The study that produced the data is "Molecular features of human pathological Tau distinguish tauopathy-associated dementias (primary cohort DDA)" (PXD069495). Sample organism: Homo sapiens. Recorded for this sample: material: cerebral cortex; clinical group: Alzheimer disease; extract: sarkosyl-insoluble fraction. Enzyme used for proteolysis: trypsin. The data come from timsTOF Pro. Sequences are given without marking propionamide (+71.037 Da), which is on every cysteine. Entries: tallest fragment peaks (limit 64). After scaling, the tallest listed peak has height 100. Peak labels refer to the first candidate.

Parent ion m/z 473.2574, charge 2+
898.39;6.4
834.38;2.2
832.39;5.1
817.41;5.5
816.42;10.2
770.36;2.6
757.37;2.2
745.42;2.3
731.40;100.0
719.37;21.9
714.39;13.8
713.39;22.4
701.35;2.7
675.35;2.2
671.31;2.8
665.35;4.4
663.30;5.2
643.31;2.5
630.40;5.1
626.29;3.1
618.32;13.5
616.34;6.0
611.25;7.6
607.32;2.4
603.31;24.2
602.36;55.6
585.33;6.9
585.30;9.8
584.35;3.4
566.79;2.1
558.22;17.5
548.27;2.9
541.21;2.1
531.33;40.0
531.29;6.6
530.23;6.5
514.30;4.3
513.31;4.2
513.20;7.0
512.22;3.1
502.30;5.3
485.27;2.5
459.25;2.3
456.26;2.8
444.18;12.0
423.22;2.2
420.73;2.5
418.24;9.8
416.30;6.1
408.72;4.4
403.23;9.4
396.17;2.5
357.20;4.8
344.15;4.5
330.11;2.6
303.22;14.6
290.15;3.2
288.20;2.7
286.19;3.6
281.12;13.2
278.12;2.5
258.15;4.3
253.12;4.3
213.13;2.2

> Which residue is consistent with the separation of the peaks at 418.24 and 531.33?
Subtraction gives 113.09, which matches the residue mass of leucine or isoleucine (L/I) (113.08).

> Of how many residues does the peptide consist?
Length: 8 residues.

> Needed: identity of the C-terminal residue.
Lysine (K).

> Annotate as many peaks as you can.
y6 at 731.40 | y5 at 602.36 | y4 at 531.33 | y6-H2O at 713.39 | y2 at 303.22 | y6-NH3 at 714.39 | y3 at 418.24 | y5-NH3 at 585.33 | y6-H2O^2+ at 357.20 | b3 at 344.15 | y4-NH3 at 514.30 | y4-H2O at 513.31 | y2-NH3 at 286.19 | y5-H2O at 584.35 | int ALDR at 456.26

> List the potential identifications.
DVEALDRK, firm